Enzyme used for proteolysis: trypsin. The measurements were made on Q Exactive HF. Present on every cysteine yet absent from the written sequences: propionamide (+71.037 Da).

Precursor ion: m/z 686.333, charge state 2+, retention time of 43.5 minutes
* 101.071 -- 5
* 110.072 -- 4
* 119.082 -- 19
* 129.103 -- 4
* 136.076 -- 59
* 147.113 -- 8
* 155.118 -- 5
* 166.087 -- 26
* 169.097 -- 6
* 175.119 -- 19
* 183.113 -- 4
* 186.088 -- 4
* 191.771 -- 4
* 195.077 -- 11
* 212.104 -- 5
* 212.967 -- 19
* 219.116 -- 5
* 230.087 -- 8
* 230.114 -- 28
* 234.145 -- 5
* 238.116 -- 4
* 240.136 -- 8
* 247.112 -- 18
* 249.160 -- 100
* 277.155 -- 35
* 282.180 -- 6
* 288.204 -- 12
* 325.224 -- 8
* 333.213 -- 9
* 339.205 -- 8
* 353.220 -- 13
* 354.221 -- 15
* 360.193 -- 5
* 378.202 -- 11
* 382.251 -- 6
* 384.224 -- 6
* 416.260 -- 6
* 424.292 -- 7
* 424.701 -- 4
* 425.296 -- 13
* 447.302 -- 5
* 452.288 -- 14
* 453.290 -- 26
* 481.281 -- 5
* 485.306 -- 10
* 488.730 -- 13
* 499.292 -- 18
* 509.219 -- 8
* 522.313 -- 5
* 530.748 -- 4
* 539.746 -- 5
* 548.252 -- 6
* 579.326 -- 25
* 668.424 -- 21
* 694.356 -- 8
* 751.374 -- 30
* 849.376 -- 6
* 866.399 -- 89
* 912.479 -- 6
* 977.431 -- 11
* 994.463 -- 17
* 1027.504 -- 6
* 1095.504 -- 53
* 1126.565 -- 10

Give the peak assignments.
101.071 Q immonium; 136.076 Y immonium; 175.119 y1+; 212.104 internal TQ-H2O; 230.114 internal TQ; 249.160 a2+; 277.155 b2+; 288.204 y2+; 360.193 b3-H2O+; 378.202 b3+; 416.260 y3+; 424.701 y7-H2O++; 488.730 y8-H2O++; 539.746 y9-NH3++; 548.252 y9++; 579.326 y4+; 694.356 y5+; 751.374 y6+; 849.376 y7-NH3+; 866.399 y7+; 977.431 y8-NH3+; 994.463 y8+; 1095.504 y9+

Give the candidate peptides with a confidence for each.
YITQS[Formyl]GDYQLR - 90%

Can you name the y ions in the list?
y1, y2, y3, y4, y5, y6, y7, y8 and y9.